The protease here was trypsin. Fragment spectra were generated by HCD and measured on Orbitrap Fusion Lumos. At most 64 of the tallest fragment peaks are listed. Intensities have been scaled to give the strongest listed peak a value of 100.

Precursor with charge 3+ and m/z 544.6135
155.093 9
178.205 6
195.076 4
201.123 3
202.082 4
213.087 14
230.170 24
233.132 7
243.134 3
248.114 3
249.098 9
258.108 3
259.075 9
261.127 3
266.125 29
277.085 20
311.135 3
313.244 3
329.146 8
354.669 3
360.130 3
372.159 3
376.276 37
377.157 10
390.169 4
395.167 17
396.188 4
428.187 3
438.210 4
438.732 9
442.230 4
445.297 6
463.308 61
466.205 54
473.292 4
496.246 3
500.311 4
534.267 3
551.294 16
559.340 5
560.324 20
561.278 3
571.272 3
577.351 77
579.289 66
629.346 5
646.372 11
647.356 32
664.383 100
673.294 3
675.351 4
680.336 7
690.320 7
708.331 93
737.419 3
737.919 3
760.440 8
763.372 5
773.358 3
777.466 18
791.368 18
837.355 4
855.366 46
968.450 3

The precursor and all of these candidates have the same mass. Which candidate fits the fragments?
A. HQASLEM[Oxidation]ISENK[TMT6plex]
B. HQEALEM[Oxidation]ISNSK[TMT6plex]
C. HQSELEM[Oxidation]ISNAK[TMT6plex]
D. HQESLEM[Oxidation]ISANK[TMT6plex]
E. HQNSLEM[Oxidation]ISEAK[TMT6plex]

HQEALEM[Oxidation]ISNSK[TMT6plex], choice B. Matched b and y ions per candidate: 2 for A, 14 for B, 2 for C, 3 for D and 2 for E.

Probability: 0.99
What each peak is:
mz,ion
201.123,int(IS)
202.082,int(SN)
230.170,cleaved tag
233.132,int(M[Oxidation]I-CO)
243.134,int(LE)
248.114,b2-H2O
249.098,b2-NH3
258.108,int(QE)
259.075,int(EM[Oxidation]-H2O)
261.127,int(M[Oxidation]I)
266.125,b2
277.085,int(EM[Oxidation])
311.135,int(QEA-H2O)
329.146,int(QEA)
354.669,b6²⁺
372.159,int(LEM[Oxidation]-H2O)
376.276,y1
377.157,b3-H2O
390.169,int(LEM[Oxidation])
395.167,b3
428.187,b7²⁺
438.210,a4
442.230,int(QEAL)
445.297,y2-H2O
463.308,y2
466.205,b4
551.294,a5
559.340,y3-H2O
560.324,y3-NH3
561.278,b5-H2O
577.351,y3
579.289,b5
646.372,y4-H2O
647.356,y4-NH3
664.383,y4
675.351,y10-NH3²⁺
680.336,a6
690.320,b6-H2O
708.331,b6
760.440,y5-NH3
777.466,y5
791.368,b7-CH4SO
837.355,b7-H2O
855.366,b7
968.450,b8